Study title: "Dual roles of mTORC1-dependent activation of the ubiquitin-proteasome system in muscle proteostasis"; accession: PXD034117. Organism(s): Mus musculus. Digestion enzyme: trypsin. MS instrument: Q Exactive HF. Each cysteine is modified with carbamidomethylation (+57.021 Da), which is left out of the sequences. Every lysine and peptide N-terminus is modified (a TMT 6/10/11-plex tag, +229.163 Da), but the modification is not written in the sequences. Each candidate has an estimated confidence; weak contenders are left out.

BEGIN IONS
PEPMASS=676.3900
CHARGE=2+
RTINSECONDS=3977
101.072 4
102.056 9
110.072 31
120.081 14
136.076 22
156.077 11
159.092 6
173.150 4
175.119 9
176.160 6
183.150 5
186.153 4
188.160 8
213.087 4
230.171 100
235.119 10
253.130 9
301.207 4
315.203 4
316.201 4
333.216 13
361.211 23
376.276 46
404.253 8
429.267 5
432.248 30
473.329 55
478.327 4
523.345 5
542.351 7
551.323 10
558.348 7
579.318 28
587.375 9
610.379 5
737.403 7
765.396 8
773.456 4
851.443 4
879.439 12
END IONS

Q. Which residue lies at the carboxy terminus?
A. Lysine (K).

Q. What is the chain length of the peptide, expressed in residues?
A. 7 residues long.

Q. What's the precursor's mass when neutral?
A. The neutral mass is 1350.765 Da, from (m/z − 1.00728) × 2.

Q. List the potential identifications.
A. MAFWNPK
Confidence: 90%

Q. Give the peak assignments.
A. [(120.081, "imm F"), (159.092, "imm W"), (230.171, "intact tag"), (333.216, "a1"), (361.211, "b1"), (376.276, "y1"), (404.253, "a2"), (432.248, "b2"), (473.329, "y2"), (551.323, "a3"), (579.318, "b3"), (587.375, "y3"), (737.403, "a4"), (765.396, "b4"), (773.456, "y4"), (851.443, "a5"), (879.439, "b5")]

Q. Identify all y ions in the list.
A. y1, y2, y3 and y4.